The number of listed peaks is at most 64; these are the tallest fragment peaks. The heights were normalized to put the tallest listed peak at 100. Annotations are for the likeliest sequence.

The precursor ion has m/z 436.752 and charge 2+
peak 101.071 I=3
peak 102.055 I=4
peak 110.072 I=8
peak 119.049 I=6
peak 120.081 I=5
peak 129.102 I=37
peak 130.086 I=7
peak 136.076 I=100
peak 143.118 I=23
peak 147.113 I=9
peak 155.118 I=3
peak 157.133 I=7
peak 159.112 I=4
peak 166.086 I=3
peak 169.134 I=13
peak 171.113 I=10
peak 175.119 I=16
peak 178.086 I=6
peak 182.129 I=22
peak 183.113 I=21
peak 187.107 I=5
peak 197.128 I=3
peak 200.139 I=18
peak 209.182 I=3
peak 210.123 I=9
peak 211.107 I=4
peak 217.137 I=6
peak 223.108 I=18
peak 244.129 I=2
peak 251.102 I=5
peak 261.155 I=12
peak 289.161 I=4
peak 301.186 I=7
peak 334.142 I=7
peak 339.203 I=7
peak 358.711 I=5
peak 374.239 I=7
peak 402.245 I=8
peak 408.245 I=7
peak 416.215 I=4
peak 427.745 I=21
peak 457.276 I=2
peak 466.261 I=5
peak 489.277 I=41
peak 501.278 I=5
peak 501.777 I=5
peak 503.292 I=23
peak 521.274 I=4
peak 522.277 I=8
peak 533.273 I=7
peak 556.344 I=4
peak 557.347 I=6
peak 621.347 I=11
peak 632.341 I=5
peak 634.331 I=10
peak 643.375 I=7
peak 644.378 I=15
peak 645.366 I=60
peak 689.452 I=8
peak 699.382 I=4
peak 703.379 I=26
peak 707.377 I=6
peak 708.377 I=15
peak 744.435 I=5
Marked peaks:
ion	m/z
y6	645.366
y4	489.277
precursor-H2O++	427.745
a2	200.139
y1	175.119
b2-H2O	210.123
y3	402.245
y7	744.435
b2-NH3	211.107
y2	289.161
a1	101.071
int. GVS	244.129
Leading candidate: QVGVSLNR [99%]
Modifications: none; Chemical formula: C36H65N13O12; Monoisotopic mass: 871.4876 Da; Share of listed intensity explained: 26%; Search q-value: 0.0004; Protein match: Phosphatidate phosphatase LPIN1 (LPIN1, Q14693); Position in protein: 810-817; Organism: Homo sapiens; Observed mass: 871.489 Da; Order not shown by the fragments: G3-V4

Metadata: Sample: Homo sapiens. The proteins underwent trypsin digestion. The fragmentation method was HCD, and the measurements were made on Q Exactive.